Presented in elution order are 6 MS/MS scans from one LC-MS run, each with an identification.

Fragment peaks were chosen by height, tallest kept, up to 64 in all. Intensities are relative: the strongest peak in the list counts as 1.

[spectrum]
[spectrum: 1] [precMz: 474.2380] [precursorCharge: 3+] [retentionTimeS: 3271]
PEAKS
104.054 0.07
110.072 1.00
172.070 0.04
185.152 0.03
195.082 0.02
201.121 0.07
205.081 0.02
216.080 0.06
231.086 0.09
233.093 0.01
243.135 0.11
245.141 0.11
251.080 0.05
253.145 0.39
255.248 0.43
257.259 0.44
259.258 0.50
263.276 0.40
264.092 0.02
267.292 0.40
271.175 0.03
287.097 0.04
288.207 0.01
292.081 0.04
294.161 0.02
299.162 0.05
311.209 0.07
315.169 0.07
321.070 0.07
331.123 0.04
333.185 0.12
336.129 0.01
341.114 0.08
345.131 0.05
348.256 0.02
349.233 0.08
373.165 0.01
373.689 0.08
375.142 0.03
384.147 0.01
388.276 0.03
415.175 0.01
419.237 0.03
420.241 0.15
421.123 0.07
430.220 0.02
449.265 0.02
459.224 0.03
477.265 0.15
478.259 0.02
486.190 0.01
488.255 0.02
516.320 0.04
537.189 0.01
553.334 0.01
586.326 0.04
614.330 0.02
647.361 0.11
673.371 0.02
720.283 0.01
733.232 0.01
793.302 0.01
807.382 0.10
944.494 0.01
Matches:
* (tmtpro)-DGHC(cam)MEVIR 0.98
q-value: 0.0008
Interpreted peaks:
ion	m/z
Imm-H	110.072
b(1)+	420.241
b(2)+	477.265
y(5)+	647.361
y(6)+	807.382
internal C(cam)ME	421.123
Imm-M	104.054
y(4)+	516.320
a(3)+	586.326
y(2)-NH3+	271.175
a(2)+	449.265
b(3)+	614.330
y(2)+	288.207

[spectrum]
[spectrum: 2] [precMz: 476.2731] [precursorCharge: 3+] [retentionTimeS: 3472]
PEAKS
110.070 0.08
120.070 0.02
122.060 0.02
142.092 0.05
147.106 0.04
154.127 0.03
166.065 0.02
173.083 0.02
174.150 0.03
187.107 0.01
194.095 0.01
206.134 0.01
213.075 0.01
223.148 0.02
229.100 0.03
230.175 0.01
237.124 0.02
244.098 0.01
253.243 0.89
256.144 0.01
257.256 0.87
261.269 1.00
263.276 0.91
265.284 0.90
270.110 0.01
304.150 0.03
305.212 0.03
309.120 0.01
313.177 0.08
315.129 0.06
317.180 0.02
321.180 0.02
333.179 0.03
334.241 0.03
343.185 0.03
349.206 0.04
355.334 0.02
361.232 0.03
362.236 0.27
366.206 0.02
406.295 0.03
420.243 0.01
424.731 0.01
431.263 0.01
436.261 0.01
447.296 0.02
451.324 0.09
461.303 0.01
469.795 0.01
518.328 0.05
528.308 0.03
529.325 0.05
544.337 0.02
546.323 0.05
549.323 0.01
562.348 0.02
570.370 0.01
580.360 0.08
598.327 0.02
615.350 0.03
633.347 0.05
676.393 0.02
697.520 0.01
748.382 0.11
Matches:
* (tmtpro)-GPSSDVEK(tmtpro) 0.90
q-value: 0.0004
Interpreted peaks:
ion	m/z
b(1)+	362.236
b(5)+	748.382
y(1)+	451.324
y(2)+	580.360
b(4)+	633.347
b(3)+	546.323
a(3)+	518.328
b(4)-H2O+	615.350
b(3)-H2O+	528.308
a(1)+	334.241
y(2)-H2O+	562.348

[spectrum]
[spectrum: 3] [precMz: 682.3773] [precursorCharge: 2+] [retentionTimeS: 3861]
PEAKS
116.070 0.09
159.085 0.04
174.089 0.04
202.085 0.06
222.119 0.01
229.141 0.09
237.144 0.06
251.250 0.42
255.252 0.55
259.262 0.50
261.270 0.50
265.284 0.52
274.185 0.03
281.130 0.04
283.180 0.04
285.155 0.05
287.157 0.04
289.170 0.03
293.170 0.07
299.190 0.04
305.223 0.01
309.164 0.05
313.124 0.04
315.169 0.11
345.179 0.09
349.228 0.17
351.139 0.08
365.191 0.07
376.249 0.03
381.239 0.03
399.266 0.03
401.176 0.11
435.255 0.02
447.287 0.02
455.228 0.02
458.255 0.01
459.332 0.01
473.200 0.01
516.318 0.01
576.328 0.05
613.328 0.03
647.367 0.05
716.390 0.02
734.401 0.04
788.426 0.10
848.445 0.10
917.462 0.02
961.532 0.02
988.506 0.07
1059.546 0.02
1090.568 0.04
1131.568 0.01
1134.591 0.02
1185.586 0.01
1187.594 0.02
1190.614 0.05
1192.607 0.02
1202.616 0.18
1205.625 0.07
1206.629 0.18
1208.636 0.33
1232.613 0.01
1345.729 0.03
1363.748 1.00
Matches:
* (tmtpro)-AAEASNLEVR 0.90
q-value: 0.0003
Interpreted peaks:
ion	m/z
prec+	1363.748
y(7)+	788.426
b(6)+	848.445
y(9)+	988.506
b(3)+	576.328
b(4)+	647.367
b(5)+	734.401
b(8)+	1090.568
b(1)+	376.249
y(2)+	274.185
y(5)-NH3+	613.328
b(7)+	961.532
b(5)-H2O+	716.390
y(8)+	917.462
b(2)+	447.287
y(4)+	516.318

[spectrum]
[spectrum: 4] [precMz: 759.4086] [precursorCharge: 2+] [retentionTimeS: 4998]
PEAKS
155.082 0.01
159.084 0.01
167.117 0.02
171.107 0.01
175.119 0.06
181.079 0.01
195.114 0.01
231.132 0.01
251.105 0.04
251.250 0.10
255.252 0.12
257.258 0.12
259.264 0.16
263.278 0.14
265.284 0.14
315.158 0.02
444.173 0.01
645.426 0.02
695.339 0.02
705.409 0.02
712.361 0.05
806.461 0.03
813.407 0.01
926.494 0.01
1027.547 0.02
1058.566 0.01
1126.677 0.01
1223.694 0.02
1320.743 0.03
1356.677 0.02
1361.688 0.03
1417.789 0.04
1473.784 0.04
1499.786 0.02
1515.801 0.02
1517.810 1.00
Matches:
* (tmtpro)-ADTLTPPEVDR 0.90
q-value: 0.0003
Interpreted peaks:
ion	m/z
prec+	1517.810
y(1)+	175.119
y(6)+	712.361
b(5)+	806.461
b(4)+	705.409
y(9)+	1027.547
y(6)-NH3+	695.339
y(8)+	926.494
y(7)+	813.407

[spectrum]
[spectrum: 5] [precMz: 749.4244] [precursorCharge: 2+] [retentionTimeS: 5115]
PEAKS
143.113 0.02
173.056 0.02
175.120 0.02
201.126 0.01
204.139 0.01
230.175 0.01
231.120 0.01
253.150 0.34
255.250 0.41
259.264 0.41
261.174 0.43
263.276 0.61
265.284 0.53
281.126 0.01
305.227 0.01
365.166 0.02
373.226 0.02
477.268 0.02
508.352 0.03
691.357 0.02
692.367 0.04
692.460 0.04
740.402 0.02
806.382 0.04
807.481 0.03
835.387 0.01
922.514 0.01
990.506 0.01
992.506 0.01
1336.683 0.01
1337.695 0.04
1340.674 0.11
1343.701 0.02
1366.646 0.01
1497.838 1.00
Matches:
* (tmtpro)-GDVDDALGK(tmtpro) 0.90
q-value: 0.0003
Interpreted peaks:
ion	m/z
prec+	1497.838
b(5)+	806.382
y(4)+	692.460
y(5)+	807.481
b(4)+	691.357
y(6)+	922.514
b(7)+	990.506

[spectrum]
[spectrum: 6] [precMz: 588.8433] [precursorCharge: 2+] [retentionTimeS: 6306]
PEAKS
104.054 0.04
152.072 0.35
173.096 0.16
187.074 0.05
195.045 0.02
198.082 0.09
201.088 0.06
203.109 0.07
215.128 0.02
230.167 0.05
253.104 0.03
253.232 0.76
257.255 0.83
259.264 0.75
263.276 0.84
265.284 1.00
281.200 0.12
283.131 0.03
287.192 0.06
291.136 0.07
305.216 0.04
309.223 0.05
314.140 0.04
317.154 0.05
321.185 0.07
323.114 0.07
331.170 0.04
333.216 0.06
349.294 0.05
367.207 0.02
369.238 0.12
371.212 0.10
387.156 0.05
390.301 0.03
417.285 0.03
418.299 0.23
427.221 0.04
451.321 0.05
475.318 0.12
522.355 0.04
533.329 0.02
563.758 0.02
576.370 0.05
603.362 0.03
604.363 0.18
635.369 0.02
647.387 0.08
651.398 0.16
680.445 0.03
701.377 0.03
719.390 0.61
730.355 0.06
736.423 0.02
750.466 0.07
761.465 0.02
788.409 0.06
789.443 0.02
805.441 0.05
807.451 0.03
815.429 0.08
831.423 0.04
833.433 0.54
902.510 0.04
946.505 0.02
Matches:
* (ac)-AAELVEAK(tmtpro) 0.90
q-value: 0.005
Interpreted peaks:
ion	m/z
y(3)+	651.398
y(4)+	750.466
y(1)+	451.321
y(2)+	522.355
b(4)+	427.221
b(3)+	314.140
intact tag	305.216

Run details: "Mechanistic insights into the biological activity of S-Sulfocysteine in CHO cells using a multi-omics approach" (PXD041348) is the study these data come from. Species of origin: Cricetulus griseus. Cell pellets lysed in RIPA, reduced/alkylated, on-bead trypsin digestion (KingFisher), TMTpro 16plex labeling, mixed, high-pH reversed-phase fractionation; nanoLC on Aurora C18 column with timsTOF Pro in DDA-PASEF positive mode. The sample: run type: fraction series; strain: CHO-K1 GS; material: cells; extract: tryptic peptides, high pH reversed-phase fraction; fraction: fraction 1. The digest was prepared with trypsin. Spectra from timsTOF Pro.